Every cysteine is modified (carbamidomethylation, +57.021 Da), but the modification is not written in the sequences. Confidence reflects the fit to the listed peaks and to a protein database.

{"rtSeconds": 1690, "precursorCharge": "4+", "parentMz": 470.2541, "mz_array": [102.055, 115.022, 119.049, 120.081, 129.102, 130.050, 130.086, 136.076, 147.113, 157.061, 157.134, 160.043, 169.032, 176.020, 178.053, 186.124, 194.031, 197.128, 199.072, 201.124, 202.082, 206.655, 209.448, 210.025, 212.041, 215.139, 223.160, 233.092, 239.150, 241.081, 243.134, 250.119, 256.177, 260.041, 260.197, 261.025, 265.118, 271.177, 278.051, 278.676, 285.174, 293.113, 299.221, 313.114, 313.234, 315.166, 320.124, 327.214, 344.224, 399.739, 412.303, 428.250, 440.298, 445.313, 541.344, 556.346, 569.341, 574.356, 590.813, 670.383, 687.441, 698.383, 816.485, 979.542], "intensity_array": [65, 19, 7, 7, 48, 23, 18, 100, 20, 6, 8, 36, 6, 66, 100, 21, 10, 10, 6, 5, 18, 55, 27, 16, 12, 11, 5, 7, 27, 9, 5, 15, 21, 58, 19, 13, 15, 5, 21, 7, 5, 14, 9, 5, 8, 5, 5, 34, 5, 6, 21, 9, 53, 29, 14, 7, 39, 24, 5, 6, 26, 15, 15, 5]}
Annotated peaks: 102.055 immonium E, 120.081 b2-NH3^2, 129.102 y1-H2O, 130.086 y1-NH3, 136.076 immonium Y, 147.113 y1, 223.160 y4^2, 239.150 b2-NH3, 256.177 b2, 260.197 y2, 278.676 y5-H2O^2, 285.174 b5^2, 299.221 a3, 315.166 internal EGK, 327.214 b3, 344.224 y6^2, 399.739 y7-H2O^2, 412.303 a4, 428.250 internal LEGK, 440.298 b4, 445.313 y4, 541.344 a5, 556.346 y5-H2O, 569.341 b5, 574.356 y5, 590.813 y10^2, 670.383 a6, 687.441 y6, 698.383 b6, 816.485 y7, 979.542 y8
Best hit: VRALEESNYELEGKIK
Match probability: 99%
Other contenders: none
Molecular formula: C82H136N22O28 | Mass error: -1.1 ppm | Bond coverage: 12 of 15 | Protein: Keratin, type I cytoskeletal 10 (KRT10, P13645) | Species: Homo sapiens | Neutral mass: 1876.987 Da

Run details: The sample was obtained from Macrostomum lignano. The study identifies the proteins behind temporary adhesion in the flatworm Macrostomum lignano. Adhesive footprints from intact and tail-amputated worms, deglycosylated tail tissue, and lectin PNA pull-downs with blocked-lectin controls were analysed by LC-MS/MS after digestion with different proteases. Conditions of this sample: strain: DV1; material: adhesive footprints. The peptides result from digestion with trypsin. Spectra were acquired by HCD fragmentation; the instrument was Q Exactive.